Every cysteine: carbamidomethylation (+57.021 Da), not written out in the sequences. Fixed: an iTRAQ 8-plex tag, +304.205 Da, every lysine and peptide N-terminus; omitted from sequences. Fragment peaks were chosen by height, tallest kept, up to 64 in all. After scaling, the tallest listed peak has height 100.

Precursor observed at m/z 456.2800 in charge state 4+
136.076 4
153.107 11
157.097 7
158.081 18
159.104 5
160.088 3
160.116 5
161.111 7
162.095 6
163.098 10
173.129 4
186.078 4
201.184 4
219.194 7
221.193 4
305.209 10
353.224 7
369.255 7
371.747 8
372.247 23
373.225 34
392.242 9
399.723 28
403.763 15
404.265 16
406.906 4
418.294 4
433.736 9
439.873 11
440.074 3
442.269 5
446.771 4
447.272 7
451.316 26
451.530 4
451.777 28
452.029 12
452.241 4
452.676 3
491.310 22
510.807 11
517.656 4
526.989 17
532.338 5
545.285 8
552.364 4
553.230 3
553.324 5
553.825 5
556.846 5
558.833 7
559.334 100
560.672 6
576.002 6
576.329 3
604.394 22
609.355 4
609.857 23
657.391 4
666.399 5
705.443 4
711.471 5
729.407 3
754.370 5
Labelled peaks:
305.21,whole tag
373.23,y8+++
392.24,b1
406.91,y9+++
451.32,y1
451.78,precursor-H2O++++
452.03,precursor-H2O++++ iso1
491.31,b2
510.81,y7++
559.33,y8++
604.39,b3
609.86,y9++
657.39,y10-H2O++
666.40,y10++
705.44,b4
Matches:
1. SVLTPGLRGDAK 99%
Calculated monoisotopic mass: 1821.0934 Da | Intensity explained: 47% | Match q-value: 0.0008 | Organism: Phaeodactylum tricornutum | Precursor neutral mass: 1821.091 Da | Residues the ladder does not order: G6-A11

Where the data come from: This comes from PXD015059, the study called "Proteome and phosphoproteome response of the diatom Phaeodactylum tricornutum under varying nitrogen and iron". Sample source (organism): Phaeodactylum tricornutum. Recorded for this sample: material: cells. The enzyme used for digestion was trypsin. Data acquired on LTQ Orbitrap Velos.